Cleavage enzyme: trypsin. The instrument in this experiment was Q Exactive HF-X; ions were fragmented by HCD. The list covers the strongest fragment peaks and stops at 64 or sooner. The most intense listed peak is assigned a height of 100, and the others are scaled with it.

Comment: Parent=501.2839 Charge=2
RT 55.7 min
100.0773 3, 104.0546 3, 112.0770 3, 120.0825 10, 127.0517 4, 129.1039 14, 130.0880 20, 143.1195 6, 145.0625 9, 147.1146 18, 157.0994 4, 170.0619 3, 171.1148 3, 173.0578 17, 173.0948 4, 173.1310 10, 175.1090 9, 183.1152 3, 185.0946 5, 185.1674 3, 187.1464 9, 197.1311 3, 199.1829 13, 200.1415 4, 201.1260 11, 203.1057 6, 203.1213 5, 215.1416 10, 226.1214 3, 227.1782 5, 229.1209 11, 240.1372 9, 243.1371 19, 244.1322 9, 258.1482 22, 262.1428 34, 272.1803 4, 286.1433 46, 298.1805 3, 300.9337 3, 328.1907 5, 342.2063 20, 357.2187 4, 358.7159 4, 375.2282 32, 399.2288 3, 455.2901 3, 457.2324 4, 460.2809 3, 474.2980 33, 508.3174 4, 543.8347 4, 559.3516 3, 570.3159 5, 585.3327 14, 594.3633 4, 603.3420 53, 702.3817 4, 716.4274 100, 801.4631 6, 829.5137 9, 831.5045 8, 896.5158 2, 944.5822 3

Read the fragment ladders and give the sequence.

Precursor: m/z 501.2839; charge: 2+; neutral mass: 1000.553 Da.

The y-ion series, read from the C-terminus, with a start of 19.018 (water plus a proton):
y1 147.1146: +128.0968 = K
y2 262.1428: +115.0282 = D
y3 375.2282: +113.0854 = L/I
y4 474.2980: +99.0698 = V
y5 603.3420: +129.0440 = E
y6 716.4274: +113.0854 = L/I
y7 829.5137: +113.0863 = L/I
Subtracting the last y ion from MH+: 172.05 = a mass that would fit D + G

The b-ion series, read from the N-terminus, with a start of 1.007 (one proton):
b2 173.0578: +172.0505 = a mass that would fit D + G
b3 286.1433: +113.0855 = L/I
b4 399.2288: +113.0855 = L/I

These steps get as far as [172.0505 Da]LLEVLDK, leaving the gaps open. L stands for leucine or isoleucine, which have the same mass.

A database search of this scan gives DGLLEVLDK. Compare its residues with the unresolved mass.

172.0505: DG, 172.048 by calculation
Total: 1000.544 Da calculated, 1000.553 Da from the precursor.

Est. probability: 99%
Fragment assignments:
y1: 147.11
y2: 262.14
y3: 375.23
y4: 474.30
y5: 603.34
y6: 716.43
y6^2: 358.72
y7: 829.51
b2: 173.06
b3: 286.14
b4: 399.23
y1-H2O: 129.10
y1-NH3: 130.09
y2-H2O: 244.13
y3-H2O: 357.22
y5-H2O: 585.33
a2: 145.06
a3: 258.15
internal GL-CO: 143.12
internal GL: 171.11
internal LL-CO: 199.18
internal EV-CO: 201.13
internal LE-CO: 215.14
internal LL: 227.18
internal EV: 229.12
internal LE: 243.14
internal VLD: 328.19
internal LEV: 342.21
internal LLEV: 455.29
internal EVLD: 457.23